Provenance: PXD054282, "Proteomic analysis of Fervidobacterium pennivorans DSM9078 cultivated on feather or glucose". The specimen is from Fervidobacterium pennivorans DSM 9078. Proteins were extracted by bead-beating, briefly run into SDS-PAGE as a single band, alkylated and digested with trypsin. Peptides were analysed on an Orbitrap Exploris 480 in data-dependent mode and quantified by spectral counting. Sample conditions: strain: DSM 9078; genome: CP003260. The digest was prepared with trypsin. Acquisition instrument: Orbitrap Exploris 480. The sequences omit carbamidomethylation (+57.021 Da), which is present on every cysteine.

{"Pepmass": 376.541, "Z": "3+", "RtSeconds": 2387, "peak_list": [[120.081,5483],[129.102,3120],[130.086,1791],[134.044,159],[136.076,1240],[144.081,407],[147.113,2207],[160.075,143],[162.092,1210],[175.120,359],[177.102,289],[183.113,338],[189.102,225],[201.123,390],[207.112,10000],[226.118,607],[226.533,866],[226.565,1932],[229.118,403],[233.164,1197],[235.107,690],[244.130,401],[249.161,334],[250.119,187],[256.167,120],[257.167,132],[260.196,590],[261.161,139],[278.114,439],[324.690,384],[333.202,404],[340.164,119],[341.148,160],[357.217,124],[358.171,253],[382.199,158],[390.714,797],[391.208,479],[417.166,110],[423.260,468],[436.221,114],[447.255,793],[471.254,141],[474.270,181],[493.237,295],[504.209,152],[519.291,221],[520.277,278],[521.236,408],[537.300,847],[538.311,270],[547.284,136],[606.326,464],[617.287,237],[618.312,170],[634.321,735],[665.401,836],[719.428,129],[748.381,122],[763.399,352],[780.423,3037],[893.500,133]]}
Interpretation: SFIDKNYIK
Estimated probability: 99%
Other possibilities: -
Calculated monoisotopic mass: 1126.6023 Da
Backbone bonds with an ion: 7 of 8
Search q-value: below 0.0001
Protein: CRISPR system Cms protein Csm5 (Ferpe_1550, H9UDM4)
Precursor neutral mass: 1126.601 Da
Termini: one end was not made by the enzyme
Ion assignments: 120.081 F immonium | 129.102 y1-H2O | 130.086 y1-NH3 | 136.076 Y immonium | 147.113 y1 | 201.123 ID-CO internal | 207.112 a2 | 229.118 ID internal | 233.164 FI-CO internal | 235.107 b2 | 244.130 DK internal | 250.119 NY-CO internal | 260.196 y2 | 261.161 FI internal | 278.114 NY internal | 324.690 y5-NH3 2+ | 333.202 y5 2+ | 358.171 DKN internal | 382.199 y6-NH3 2+ | 390.714 y6 2+ | 423.260 y3 | 447.255 y7 2+ | 471.254 IDKN internal | 519.291 y4-H2O | 520.277 y4-NH3 | 521.236 DKNY internal | 537.300 y4 | 665.401 y5 | 763.399 y6-NH3 | 780.423 y6 | 893.500 y7